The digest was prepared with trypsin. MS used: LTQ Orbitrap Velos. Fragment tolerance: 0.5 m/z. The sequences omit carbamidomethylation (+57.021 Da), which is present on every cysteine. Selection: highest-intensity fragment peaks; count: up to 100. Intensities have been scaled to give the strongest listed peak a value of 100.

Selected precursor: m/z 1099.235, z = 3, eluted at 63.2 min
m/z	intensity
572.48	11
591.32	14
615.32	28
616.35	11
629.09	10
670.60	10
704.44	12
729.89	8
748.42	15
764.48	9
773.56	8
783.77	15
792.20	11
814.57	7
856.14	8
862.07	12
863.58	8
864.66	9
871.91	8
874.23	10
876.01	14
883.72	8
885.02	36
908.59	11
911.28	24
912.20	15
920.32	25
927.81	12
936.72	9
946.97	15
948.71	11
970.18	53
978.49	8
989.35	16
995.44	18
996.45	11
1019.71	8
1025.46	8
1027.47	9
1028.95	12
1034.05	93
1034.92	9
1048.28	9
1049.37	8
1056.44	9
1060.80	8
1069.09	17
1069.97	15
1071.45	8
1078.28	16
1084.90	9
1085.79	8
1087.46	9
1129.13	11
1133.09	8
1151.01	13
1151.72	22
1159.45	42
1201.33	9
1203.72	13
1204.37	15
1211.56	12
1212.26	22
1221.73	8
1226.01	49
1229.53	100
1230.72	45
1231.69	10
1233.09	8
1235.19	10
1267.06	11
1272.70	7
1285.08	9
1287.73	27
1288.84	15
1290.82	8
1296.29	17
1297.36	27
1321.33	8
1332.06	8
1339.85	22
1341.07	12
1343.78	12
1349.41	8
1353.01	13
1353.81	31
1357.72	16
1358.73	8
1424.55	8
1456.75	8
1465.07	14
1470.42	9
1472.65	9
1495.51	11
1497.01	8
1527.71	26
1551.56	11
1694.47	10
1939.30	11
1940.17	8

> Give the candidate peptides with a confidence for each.
VLTHFFEREPPAASWAVQPHYQLPTAFR
Probability: 0.99

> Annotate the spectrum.
y5 (591.32), y10^2 (615.32), y6 (704.44), b13^2 (748.42), y13^2 (764.48), b15-H2O^2 (876.01), b15^2 (885.02), b16^2 (920.32), y16^2 (936.72), b17^2 (970.18), y8 (995.44), y8 isotope (996.45), b18^2 (1034.05), y19^2 (1069.09), b20^2 (1151.01), b9 (1159.45), y21^2 or y10-H2O (1211.56), y10 (1229.53), y10 isotope (1230.72), b22-H2O^2 (1287.73), y23^2 (1349.41), b23^2 (1353.01), y11 (1357.72), y11 isotope (1358.73), b12 (1424.55), y12 (1456.75), y13 (1527.71)

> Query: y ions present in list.
y5, y6, y8, y10, y11, y12, y13, y16, y19 and y23.

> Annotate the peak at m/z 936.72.
Ion y16^2 is the peak at m/z 936.72: the last 16 residues (ASWAVQPHYQLPTAFR), charge 2+.